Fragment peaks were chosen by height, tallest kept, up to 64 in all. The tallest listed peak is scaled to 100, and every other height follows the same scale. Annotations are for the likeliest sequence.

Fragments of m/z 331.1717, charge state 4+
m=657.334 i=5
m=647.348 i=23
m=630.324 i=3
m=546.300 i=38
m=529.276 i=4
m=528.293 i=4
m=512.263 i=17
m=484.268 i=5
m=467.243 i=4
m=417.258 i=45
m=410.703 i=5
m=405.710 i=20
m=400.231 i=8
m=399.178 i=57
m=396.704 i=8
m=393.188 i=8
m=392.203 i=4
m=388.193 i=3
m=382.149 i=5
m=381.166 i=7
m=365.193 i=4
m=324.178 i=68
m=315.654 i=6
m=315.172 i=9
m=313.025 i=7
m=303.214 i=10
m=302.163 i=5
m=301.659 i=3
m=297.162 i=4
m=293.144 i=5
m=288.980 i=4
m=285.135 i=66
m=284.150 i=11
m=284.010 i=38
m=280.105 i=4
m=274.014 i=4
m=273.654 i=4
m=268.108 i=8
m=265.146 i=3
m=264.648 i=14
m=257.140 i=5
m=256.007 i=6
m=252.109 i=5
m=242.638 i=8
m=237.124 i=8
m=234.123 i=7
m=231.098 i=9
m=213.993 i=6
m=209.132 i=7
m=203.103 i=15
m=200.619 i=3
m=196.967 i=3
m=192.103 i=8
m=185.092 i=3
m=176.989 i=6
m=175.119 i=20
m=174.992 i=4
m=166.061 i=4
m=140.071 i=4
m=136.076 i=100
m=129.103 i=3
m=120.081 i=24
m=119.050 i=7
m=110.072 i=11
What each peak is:
| m/z | ion |
|---|---|
| 110.07 | imm. H |
| 120.08 | imm. F |
| 136.08 | imm. Y |
| 175.12 | y1 |
| 200.62 | y3-NH3++ |
| 203.10 | internal TE-CO |
| 209.13 | y3++ |
| 231.10 | internal TE |
| 252.11 | internal HN |
| 257.14 | a2 |
| 264.65 | y4-H2O++ |
| 273.65 | y4++ |
| 285.14 | b2 |
| 303.21 | y2 |
| 315.17 | y5-H2O++ |
| 324.18 | y5++ |
| 365.19 | internal HNL |
| 381.17 | b3-H2O |
| 382.15 | b3-NH3 |
| 392.20 | y9+++ |
| 396.70 | y6-H2O++ |
| 399.18 | b3 |
| 400.23 | y3-NH3 |
| 405.71 | y6++ |
| 417.26 | y3 |
| 484.27 | a4 |
| 512.26 | b4 |
| 528.29 | y4-H2O |
| 529.28 | y4-NH3 |
| 546.30 | y4 |
| 630.32 | y5-NH3 |
| 647.35 | y5 |
Proposed sequence: FHNLYTENKR
How sure: confident
Modifications: none | Theoretical neutral mass: 1320.6575 Da | Precursor error: +0.2 ppm | Matched intensity: 75% | From protein: Synaptophysin-like protein 2 (SYPL2, Q5VXT5) | Protein's organism: Homo sapiens | Precursor neutral mass: 1320.658 Da | Residues the ladder does not order: none

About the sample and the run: The origin of the sample is Homo sapiens. Enzymatic digestion was performed using trypsin. Fragmented using HCD.